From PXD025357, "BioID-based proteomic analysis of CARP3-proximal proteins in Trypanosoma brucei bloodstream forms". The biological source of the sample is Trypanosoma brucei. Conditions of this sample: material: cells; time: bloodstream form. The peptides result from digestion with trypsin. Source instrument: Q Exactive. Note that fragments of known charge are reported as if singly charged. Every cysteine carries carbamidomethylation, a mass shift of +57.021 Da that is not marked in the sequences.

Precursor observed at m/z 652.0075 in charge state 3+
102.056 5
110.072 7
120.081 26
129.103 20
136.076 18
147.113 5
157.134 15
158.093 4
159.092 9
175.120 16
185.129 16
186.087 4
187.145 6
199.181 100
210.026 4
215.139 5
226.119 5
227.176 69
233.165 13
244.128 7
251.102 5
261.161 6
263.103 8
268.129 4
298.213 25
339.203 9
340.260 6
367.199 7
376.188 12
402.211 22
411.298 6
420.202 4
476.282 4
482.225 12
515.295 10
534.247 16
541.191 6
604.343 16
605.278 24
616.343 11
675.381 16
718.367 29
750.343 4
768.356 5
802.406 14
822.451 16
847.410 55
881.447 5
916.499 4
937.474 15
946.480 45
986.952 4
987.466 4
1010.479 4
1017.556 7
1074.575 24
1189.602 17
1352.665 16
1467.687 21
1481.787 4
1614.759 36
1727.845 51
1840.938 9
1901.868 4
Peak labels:
* 175.120 = y1
* 420.202 = y3
* 534.247 = y4
* 605.278 = y5
* 718.367 = y6
* 847.410 = y7
* 946.480 = y8
* 1074.575 = y9
* 1189.602 = y10
* 1352.665 = y11
* 1467.687 = y12
* 1614.759 = y13
* 1727.845 = y14
* 1840.938 = y15
* 227.176 = b2
* 340.260 = b3
* 158.093 = y1-NH3
* 881.447 = b15-H2O^2
* 199.181 = a2
* 157.134 = internal LA-CO
* 185.129 = internal LA
* 186.087 = internal AN
* 233.165 = internal LF-CO
* 244.128 = internal DK
* 261.161 = internal LF
* 263.103 = internal FD
* 376.188 = internal LFD
* 541.191 = internal FDYD
* 102.056 = E immonium
* 120.081 = F immonium
* 136.076 = Y immonium
Best match: ILLFDYDKVELANMNR
Posterior probability: 99%
Could also be: none in contention
PTMs: none | Formula: C88H140N22O26S | Monoisotopic mass: 1953.0030 Da | Precursor error: -1.2 ppm | Intensity explained: 70% | Bonds covered: 14 of 15 | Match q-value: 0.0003 | Source protein: Ubiquitin-like modifier-activating enzyme 5 (Tb09.160.4430, Q38EW4) | Protein positions: 68-83 | Residues the ladder does not order: M14-N15